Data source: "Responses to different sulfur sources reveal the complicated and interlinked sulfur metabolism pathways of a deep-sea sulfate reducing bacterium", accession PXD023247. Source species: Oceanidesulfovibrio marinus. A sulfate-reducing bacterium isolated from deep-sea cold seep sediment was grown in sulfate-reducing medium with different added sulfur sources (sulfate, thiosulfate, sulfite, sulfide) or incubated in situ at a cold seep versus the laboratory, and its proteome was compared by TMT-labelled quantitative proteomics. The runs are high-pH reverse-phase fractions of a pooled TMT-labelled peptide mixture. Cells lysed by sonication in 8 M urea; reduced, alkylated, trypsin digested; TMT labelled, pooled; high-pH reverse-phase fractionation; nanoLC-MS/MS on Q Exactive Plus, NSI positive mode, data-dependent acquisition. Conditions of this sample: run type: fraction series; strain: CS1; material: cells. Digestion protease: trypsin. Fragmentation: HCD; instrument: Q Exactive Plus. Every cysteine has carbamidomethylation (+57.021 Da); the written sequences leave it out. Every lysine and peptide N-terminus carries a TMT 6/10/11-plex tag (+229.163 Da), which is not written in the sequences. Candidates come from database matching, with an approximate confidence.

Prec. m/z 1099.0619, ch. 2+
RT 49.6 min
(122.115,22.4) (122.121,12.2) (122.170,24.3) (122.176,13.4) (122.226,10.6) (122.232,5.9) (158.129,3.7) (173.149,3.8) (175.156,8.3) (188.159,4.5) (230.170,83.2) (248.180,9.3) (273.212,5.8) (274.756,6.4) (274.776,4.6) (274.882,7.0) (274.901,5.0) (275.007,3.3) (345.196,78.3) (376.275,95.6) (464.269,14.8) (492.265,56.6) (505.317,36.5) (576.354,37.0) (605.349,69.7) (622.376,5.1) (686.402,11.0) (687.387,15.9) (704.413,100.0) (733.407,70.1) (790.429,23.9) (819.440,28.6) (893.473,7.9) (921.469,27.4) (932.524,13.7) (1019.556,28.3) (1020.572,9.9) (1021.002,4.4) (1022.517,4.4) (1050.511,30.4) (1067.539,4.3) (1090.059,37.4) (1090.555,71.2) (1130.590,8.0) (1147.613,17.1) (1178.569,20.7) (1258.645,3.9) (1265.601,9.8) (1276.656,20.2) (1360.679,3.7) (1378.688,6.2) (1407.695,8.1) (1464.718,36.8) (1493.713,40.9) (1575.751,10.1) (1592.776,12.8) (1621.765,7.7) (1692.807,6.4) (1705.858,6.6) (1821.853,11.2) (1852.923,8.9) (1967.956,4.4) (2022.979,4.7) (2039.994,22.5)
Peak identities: 230.170 -> whole tag | 345.196 -> b1 | 376.275 -> y1 | 464.269 -> a2 | 492.265 -> b2 | 505.317 -> y2 | 576.354 -> y3 | 605.349 -> b3 | 686.402 -> y4-H2O | 687.387 -> y4-NH3 | 704.413 -> y4 | 733.407 -> b4 | 790.429 -> b5 | 819.440 -> y5 | 893.473 -> a6 | 921.469 -> b6 | 932.524 -> y6 | 1019.556 -> y7 | 1022.517 -> a7 | 1050.511 -> b7 | 1090.059 -> p-H2O++ | 1090.555 -> p-NH3++ | 1130.590 -> y8-NH3 | 1147.613 -> y8 | 1178.569 -> b8 | 1258.645 -> y9-H2O | 1265.601 -> b9 | 1276.656 -> y9 | 1360.679 -> b10-H2O | 1378.688 -> b10 | 1407.695 -> y10 | 1464.718 -> y11 | 1493.713 -> b11 | 1575.751 -> y12-NH3 | 1592.776 -> y12 | 1621.765 -> b12 | 1692.807 -> b13 | 1705.858 -> y13 | 1821.853 -> b14 | 1852.923 -> y14
ID: DFLQGMEQSLDQAEK (0.99)
Modified residues: only the fixed ones | Molecular formula: C89[13C]8H155N21[15N]2O32S | Calculated mass: 2196.1138 Da | Bonds covered: 14 of 14 | Protein: Uncharacterized protein (DQK91_14095, A0A6P1ZE46) | Species: Oceanidesulfovibrio marinus | Residues whose order the peaks leave open: none